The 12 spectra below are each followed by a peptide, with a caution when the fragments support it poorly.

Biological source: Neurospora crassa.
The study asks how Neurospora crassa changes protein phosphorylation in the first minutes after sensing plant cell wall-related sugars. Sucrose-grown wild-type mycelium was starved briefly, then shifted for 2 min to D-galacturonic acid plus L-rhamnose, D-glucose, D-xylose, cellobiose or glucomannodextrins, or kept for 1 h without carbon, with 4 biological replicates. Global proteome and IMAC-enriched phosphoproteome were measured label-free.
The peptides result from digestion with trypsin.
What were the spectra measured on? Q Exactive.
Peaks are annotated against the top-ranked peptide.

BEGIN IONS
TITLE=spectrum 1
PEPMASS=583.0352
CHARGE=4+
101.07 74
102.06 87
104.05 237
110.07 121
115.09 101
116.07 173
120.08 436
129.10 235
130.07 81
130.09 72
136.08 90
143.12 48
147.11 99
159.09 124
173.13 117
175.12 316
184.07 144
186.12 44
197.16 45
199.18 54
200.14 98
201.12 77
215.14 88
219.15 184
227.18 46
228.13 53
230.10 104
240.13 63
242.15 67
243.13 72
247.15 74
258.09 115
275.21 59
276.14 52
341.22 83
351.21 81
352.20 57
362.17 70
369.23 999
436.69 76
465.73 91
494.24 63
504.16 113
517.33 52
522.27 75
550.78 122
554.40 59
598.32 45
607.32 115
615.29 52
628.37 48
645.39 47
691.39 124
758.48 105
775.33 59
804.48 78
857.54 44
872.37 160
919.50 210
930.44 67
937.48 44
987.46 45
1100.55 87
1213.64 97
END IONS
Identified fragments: 175.12 (y1), 369.23 (y3), 615.29 (y5), 775.33 (y6), 872.37 (y7), 436.69 (y7++), 930.44 (b8), 465.73 (b8++), 522.27 (b9++), 1213.64 (b11), 607.32 (b11++), 351.21 (y3-H2O), 352.20 (y3-NH3), 598.32 (b11-H2O++), 504.16 (int. PC[+57.0215]MD), 102.06 (E immonium), 104.05 (M immonium), 159.09 (W immonium)
First choice: KRGEGSWEILGIMPC[+57.0215]MDPPR (prob. 0.90)
Molecular formula: C100H161N29O29S3
Backbone bonds with an ion: 8 of 19
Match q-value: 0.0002

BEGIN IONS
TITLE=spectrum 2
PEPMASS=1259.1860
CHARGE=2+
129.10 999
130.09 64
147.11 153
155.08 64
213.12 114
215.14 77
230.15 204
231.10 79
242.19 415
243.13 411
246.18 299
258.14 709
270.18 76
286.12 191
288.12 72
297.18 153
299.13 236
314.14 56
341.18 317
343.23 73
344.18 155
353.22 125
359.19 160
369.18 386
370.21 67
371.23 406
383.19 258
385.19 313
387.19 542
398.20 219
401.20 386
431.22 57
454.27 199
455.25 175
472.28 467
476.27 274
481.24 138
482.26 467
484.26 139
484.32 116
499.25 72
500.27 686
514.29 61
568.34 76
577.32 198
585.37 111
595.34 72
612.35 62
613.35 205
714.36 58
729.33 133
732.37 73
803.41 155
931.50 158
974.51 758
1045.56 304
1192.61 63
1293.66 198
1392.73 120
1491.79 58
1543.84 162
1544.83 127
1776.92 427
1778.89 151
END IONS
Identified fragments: 147.11 (y1), 246.18 (y2), 476.27 (y4), 577.32 (y5), 974.51 (y9), 1045.56 (y10), 1192.61 (y11), 1293.66 (y12), 1392.73 (y13), 1491.79 (y14), 1776.92 (y17), 243.13 (b2), 344.18 (b3), 401.20 (b4), 500.27 (b5), 613.35 (b6), 1543.84 (b15), 129.10 (y1-H2O), 130.09 (y1-NH3), 803.41 (y15-NH3++), 383.19 (b4-H2O), 482.26 (b5-H2O), 595.34 (b6-H2O), 215.14 (a2), 472.28 (a5), 155.08 (int. PG), 231.10 (int. ET), 242.19 (int. LK), 258.14 (int. TGV), 270.18 (int. GVL), 286.12 (int. PGM), 288.12 (int. ETG), 299.13 (int. PSN), 371.23 (int. TGVL), 385.19 (int. PGMV), 387.19 (int. ETGV), 398.20 (int. PSNV), 431.22 (int. VTTE), 484.26 (int. PGMVV), 499.25 (int. PSNVT)
First choice: IETGVLKPGMVVTFAPSNVTTEVK (prob. 0.99)
Molecular formula: C113H189N27O35S
Backbone bonds with an ion: 16 of 23
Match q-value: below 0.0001

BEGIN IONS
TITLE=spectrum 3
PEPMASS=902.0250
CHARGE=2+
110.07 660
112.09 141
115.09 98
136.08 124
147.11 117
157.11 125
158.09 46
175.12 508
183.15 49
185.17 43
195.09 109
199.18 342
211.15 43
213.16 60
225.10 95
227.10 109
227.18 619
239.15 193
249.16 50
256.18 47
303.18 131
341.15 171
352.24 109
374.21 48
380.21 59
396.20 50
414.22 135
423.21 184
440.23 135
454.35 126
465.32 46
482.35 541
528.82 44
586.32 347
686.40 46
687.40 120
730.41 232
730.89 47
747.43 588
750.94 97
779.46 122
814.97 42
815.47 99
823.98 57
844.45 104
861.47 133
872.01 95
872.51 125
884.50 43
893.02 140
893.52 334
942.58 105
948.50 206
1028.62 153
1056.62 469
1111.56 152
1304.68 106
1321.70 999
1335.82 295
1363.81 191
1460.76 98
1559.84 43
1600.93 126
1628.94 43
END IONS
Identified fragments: 175.12 (y1), 303.18 (y3), 440.23 (y4), 747.43 (y7), 861.47 (y8), 948.50 (y9), 1111.56 (y10), 1321.70 (y12), 227.18 (b2), 482.35 (b4), 942.58 (b8), 1056.62 (b9), 528.82 (b9++), 1363.81 (b12), 750.94 (b13++), 779.46 (b14++), 1628.94 (b15), 814.97 (b15++), 157.11 (y1-H2O), 158.09 (y1-NH3), 423.21 (y4-NH3), 730.41 (y7-NH3), 844.45 (y8-NH3), 1304.68 (y12-NH3), 1460.76 (y13-NH3), 730.89 (y13-NH3++), 1559.84 (y14-NH3), 465.32 (b4-NH3), 199.18 (a2), 454.35 (a4), 1028.62 (a9), 1335.82 (a12), 1600.93 (a15), 893.02 (precursor-H2O++), 893.52 (precursor-NH3++), 183.15 (int. PL-CO), 185.17 (int. LV-CO), 195.09 (int. HG), 211.15 (int. PL), 213.16 (int. LV), 256.18 (int. VR), 374.21 (int. PLY), 110.07 (H immonium), 112.09 (R-NH3 immonium), 136.08 (Y immonium)
First choice: ILVRPLYSNPPIHGAR (prob. 0.99)
Molecular formula: C83H135N25O20
Backbone bonds with an ion: 10 of 15
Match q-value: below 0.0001

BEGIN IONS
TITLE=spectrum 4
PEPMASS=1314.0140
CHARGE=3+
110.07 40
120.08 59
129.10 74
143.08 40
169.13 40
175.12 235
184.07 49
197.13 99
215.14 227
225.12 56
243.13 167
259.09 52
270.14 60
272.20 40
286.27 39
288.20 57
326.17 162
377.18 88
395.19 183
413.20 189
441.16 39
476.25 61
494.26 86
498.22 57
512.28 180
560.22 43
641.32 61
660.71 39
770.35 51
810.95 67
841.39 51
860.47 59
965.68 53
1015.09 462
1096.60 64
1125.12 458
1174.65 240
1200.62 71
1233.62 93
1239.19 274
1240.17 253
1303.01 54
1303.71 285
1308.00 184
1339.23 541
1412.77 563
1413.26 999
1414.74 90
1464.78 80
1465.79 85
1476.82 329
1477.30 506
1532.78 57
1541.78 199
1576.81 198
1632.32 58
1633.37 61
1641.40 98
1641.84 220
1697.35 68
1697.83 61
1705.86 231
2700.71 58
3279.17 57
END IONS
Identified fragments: 175.12 (y1), 288.20 (y2), 1464.78 (y14), 810.95 (y15++), 860.47 (y16++), 1015.09 (y19++), 1096.60 (y20++), 1125.12 (y21++), 1174.65 (y22++), 1239.19 (y23++), 1303.71 (y24++), 1339.23 (y25++), 1412.77 (y26++), 1476.82 (y27++), 1641.40 (y30++), 1705.86 (y31++), 243.13 (b2), 1532.78 (y28-NH3++), 1697.35 (y31-NH3++), 225.12 (b2-H2O), 326.17 (b3-H2O), 413.20 (b4-H2O), 512.28 (b5-H2O), 641.32 (b6-H2O), 770.35 (b7-H2O), 841.39 (b8-H2O), 215.14 (a2), 1308.00 (precursor-H2O+++), 143.08 (int. AA), 169.13 (int. PV-CO), 197.13 (int. PV), 259.09 (int. EE), 476.25 (int. AEKF), 120.08 (F immonium), 1465.79 (y14 13C)
First choice: ELTSVEEAEKFAEEVGYPVLVRPSYVLSGAAMTVIR (prob. 0.90)
Molecular formula: C177H283N43O56S
Backbone bonds with an ion: 17 of 35
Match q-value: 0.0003

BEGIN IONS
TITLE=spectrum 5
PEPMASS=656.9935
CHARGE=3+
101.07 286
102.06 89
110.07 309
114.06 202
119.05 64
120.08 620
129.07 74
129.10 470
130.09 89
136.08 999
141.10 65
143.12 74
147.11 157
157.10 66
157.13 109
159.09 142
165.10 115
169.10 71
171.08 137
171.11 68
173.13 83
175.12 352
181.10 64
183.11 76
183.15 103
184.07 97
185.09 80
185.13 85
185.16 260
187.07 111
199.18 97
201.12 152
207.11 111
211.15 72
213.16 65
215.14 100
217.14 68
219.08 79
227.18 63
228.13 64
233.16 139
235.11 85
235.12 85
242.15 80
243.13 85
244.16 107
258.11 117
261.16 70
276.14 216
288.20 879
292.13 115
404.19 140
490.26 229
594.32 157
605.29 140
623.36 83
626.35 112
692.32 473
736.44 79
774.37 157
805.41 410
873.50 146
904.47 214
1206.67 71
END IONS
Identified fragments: 175.12 (y1), 288.20 (y2), 490.26 (y4), 605.29 (y5), 692.32 (y6), 805.41 (y7), 904.47 (y8), 276.14 (b2), 404.19 (b3), 774.37 (b7), 143.12 (int. IG-CO), 171.11 (int. IG), 173.13 (int. LS-CO), 183.11 (int. LS-H2O), 185.16 (int. VL-CO), 187.07 (int. GE), 201.12 (int. LS), 207.11 (int. AY-CO), 213.16 (int. VL), 228.13 (int. QV), 235.11 (int. AY), 242.15 (int. QI), 258.11 (int. GEA), 292.13 (int. YQ), 101.07 (Q immonium), 102.06 (E immonium), 120.08 (F immonium), 136.08 (Y immonium)
First choice: FQQIGEAYQVLSDSDLR (prob. 0.99)
Molecular formula: C86H133N23O30
Backbone bonds with an ion: 10 of 16
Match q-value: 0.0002

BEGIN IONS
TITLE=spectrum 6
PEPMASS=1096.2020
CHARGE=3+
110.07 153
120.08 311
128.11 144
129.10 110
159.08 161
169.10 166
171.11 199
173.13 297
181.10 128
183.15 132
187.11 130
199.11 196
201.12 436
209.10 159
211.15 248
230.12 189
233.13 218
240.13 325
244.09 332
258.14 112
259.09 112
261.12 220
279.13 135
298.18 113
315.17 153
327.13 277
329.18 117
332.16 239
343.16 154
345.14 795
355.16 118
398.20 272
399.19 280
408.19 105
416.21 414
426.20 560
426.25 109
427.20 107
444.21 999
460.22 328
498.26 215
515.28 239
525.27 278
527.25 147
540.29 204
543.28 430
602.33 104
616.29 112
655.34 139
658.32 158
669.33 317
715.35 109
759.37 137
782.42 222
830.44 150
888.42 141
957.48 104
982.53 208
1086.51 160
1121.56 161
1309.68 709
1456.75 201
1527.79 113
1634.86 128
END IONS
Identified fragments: 426.25 (y4), 540.29 (y5), 669.33 (y6), 782.42 (y7), 982.53 (y9), 1309.68 (y12), 655.34 (y12++), 1456.75 (y13), 1527.79 (y14), 201.12 (b2), 258.14 (b3), 329.18 (b4), 444.21 (b5), 543.28 (b6), 129.10 (y1-H2O), 240.13 (b3-H2O), 426.20 (b5-H2O), 525.27 (b6-H2O), 173.13 (a2), 416.21 (a5), 515.28 (a6), 159.08 (int. TG), 171.11 (int. GL), 181.10 (int. PT-H2O), 199.11 (int. PT), 209.10 (int. HA), 230.12 (int. TGA), 233.13 (int. PY-CO), 244.09 (int. EN), 259.09 (int. EE), 261.12 (int. PY), 298.18 (int. VPT), 332.16 (int. PYA), 343.16 (int. GADV), 345.14 (int. TGAD), 460.22 (int. PYAQ), 658.32 (int. PTPYAQ), 110.07 (H immonium), 120.08 (F immonium)
First choice: VTGADVPTPYAQGLEEMAFPTESLIENHAAK (prob. 0.90)
Molecular formula: C145H224N36O49S
Backbone bonds with an ion: 13 of 30
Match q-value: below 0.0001

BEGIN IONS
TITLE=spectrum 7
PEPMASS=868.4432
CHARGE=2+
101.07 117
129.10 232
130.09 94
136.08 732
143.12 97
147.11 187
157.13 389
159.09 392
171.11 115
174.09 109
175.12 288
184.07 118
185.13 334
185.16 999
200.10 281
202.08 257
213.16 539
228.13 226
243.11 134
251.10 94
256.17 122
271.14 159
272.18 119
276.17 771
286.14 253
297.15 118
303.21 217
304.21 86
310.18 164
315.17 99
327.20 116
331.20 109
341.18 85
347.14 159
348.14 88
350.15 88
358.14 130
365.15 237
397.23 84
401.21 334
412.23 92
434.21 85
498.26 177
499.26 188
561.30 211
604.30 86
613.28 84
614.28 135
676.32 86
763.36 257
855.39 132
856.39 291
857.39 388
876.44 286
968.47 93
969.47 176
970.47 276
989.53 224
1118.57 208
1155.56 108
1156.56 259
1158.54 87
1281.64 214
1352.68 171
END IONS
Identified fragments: 175.12 (y1), 303.21 (y2), 561.30 (y4), 676.32 (y5), 763.36 (y6), 876.44 (y7), 989.53 (y8), 1118.57 (y9), 1281.64 (y10), 1352.68 (y11), 185.13 (b2), 256.17 (b3), 157.13 (a2), 271.14 (int. AQA), 101.07 (Q immonium), 136.08 (Y immonium)
First choice: AIAQAYEILSDEEKR (prob. 0.99)
Molecular formula: C75H122N20O27
Backbone bonds with an ion: 12 of 14
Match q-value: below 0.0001

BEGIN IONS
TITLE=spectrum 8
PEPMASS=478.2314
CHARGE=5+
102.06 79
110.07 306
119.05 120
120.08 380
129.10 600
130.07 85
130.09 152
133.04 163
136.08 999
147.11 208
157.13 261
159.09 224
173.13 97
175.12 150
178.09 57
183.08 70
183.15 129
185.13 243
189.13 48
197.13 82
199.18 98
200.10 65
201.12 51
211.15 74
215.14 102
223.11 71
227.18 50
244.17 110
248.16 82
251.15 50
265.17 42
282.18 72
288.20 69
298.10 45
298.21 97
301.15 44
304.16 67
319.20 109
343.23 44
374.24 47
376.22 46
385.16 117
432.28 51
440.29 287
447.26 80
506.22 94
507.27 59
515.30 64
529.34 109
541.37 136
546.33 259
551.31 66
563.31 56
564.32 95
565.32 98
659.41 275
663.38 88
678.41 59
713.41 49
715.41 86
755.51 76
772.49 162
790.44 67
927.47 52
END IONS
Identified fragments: 147.11 (y1), 248.16 (y2), 319.20 (y3), 432.28 (y4), 529.34 (y5), 265.17 (y5++), 715.41 (y6), 129.10 (y1-H2O), 130.09 (y1-NH3), 223.11 (a2), 282.18 (int. PLA), 301.15 (int. KGD), 110.07 (H immonium), 133.04 (C(cam) immonium), 136.08 (Y immonium), 159.09 (W immonium)
First choice: YSGVC[+57.0215]HTDLHAMKGDWPLATK (prob. 0.90)
Molecular formula: C105H159N29O31S2
Backbone bonds with an ion: 6 of 20
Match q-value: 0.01

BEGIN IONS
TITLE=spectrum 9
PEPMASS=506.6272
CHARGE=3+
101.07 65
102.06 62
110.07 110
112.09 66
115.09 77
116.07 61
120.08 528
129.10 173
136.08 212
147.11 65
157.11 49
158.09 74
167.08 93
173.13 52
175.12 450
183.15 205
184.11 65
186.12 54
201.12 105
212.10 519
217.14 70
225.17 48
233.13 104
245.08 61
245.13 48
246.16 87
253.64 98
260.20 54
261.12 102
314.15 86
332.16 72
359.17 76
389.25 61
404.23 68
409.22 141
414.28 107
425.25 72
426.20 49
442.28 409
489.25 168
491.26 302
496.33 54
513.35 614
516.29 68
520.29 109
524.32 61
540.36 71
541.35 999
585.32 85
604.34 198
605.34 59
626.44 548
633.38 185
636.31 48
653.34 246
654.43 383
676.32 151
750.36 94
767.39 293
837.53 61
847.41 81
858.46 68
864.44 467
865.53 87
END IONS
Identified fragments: 175.12 (y1), 246.16 (y2), 409.22 (y3), 253.64 (y4++), 653.34 (y5), 767.39 (y6), 864.44 (y7), 186.12 (b3++), 442.28 (b4), 541.35 (b5), 654.43 (b6), 865.53 (b8), 157.11 (y1-H2O), 158.09 (y1-NH3), 489.25 (y4-NH3), 636.31 (y5-NH3), 750.36 (y6-NH3), 847.41 (y7-NH3), 425.25 (b4-NH3), 524.32 (b5-NH3), 414.28 (a4), 513.35 (a5), 626.44 (a6), 837.53 (a8), 184.11 (int. PN-CO), 212.10 (int. PN), 233.13 (int. PY-CO), 245.13 (int. FP), 261.12 (int. PY), 332.16 (int. PYA), 359.17 (int. PNF), 112.09 (R-NH3 immonium), 120.08 (F immonium), 136.08 (Y immonium)
First choice: RITAVIPNFPYAR (prob. 0.99)
Molecular formula: C71H112N20O17
Backbone bonds with an ion: 10 of 12
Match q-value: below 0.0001

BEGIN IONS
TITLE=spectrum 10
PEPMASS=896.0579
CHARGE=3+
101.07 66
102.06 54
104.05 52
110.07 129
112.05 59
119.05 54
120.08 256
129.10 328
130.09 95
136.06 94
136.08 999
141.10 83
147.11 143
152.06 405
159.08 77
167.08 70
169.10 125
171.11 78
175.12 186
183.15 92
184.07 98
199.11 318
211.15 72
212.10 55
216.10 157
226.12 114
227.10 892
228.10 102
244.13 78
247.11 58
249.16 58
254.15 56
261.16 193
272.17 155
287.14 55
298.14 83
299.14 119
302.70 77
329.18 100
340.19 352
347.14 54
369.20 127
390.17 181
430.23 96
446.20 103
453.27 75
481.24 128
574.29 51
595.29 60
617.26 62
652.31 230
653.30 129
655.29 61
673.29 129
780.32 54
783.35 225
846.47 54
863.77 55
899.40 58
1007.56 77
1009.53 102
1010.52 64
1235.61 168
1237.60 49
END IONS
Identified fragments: 147.11 (y1), 261.16 (y2), 481.24 (y4), 595.29 (y5), 652.31 (y6), 783.35 (y7), 1235.61 (y11), 216.10 (b2), 129.10 (y1-H2O), 130.09 (y1-NH3), 244.13 (y2-NH3), 299.14 (b3-H2O), 446.20 (b4-H2O), 298.14 (int. APE), 340.19 (int. PEL), 453.27 (int. PELL), 102.06 (E immonium), 104.05 (M immonium), 120.08 (F immonium), 136.08 (Y immonium)
First choice: TNTFC[+57.0215]GT[+79.9663]P[+15.9949]EYLAPELLMGNGYNK (prob. 0.70) or TNTFC[+57.0215]GT[+79.9663]PEYLAPELLM[+15.9949]GNGYNK (prob. 0.10) or TNTFC[+57.0215]GTPEY[+79.9663]LAPELLM[+15.9949]GNGYNK (prob. 0.05) or none of these (prob. 0.15)
The doubt is over which residue is modified.

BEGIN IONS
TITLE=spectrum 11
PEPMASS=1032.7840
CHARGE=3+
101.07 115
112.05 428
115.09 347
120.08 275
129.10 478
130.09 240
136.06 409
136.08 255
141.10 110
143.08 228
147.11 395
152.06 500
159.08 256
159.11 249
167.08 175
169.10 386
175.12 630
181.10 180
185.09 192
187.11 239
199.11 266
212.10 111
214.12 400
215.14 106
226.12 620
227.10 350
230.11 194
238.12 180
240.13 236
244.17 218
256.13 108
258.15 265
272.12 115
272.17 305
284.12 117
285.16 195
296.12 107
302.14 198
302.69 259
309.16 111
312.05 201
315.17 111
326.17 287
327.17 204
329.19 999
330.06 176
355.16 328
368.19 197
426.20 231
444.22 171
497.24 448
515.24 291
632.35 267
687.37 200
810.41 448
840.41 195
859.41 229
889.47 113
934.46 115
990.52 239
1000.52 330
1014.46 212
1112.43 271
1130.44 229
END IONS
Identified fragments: no assignments
First choice: unidentified

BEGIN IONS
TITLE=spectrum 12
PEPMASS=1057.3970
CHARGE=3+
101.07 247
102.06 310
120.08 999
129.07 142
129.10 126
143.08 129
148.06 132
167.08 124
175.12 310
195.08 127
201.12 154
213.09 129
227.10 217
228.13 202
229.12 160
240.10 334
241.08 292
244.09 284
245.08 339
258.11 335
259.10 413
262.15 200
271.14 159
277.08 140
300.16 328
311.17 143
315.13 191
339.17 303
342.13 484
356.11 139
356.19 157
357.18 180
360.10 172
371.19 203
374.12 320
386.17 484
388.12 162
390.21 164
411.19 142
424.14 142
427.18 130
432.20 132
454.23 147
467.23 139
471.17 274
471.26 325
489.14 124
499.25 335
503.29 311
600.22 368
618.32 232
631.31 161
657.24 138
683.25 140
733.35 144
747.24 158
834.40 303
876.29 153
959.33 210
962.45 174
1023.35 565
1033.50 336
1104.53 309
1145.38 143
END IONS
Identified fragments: 148.06 (y1), 424.14 (y3), 1023.35 (y8), 143.08 (b2), 271.14 (b3), 386.17 (b4), 499.25 (b5), 259.10 (y2-H2O), 471.26 (a5), 315.13 (int. AQD), 342.13 (int. PED), 356.11 (int. EED-H2O), 357.18 (int. QDL), 360.10 (int. EDD), 374.12 (int. EED), 427.18 (int. PAEE), 454.23 (int. QDLP), 471.17 (int. PEDE), 489.14 (int. EEDD), 600.22 (int. PEDEE), 657.24 (int. PAEEDD), 101.07 (Q immonium), 102.06 (E immonium), 120.08 (F immonium)
First choice: AAQDLPAEEDDEEDDEEFVPEDEEM[+15.9949]EE (prob. 0.90)
Molecular formula: C128H184N28O64S
Backbone bonds with an ion: 7 of 26
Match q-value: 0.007